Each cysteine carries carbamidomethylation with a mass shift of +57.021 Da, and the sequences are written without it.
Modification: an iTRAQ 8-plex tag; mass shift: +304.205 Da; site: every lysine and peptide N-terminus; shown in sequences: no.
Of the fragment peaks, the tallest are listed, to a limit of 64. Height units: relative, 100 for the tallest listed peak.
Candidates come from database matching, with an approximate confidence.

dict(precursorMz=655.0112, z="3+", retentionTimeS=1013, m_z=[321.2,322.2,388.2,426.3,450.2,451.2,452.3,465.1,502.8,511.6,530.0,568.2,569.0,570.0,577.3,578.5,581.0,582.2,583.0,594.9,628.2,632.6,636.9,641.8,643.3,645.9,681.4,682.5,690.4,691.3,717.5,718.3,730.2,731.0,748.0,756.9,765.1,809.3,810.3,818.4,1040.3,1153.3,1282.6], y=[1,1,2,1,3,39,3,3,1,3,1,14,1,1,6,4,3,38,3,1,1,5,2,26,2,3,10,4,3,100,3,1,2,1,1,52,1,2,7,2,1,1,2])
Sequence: DDETSSTLEVMK (0.99)
Elemental formula: C68[13C]14H139N19[15N]2O31S; Monoisotopic mass: 1962.0077 Da; Precursor error: +2.1 ppm; Cleavages seen: 5 of 11; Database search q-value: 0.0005; Taxon: Saccharomyces cerevisiae; Observed mass: 1962.012 Da; Order taken from the database: D1-T7
What each peak is: y1 (451.2), y1 13C (452.3), b7-H2O(2+) (511.6), b8-H2O(2+) (568.2), b8(2+) (577.3), y2 (582.2), y2 13C (583.0), b9-H2O(2+) (632.6), b9(2+) (641.8), y3 (681.4), y3 13C (682.5), b10(2+) (691.3), b11(2+) (756.9), y4 (810.3), b7 (1040.3)

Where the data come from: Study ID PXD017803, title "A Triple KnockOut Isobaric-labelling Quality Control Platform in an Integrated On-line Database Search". Organism(s): Saccharomyces cerevisiae. Digestion enzyme: trypsin. Acquired with CID fragmentation. MS2 resolution: low (0.5 m/z tolerance).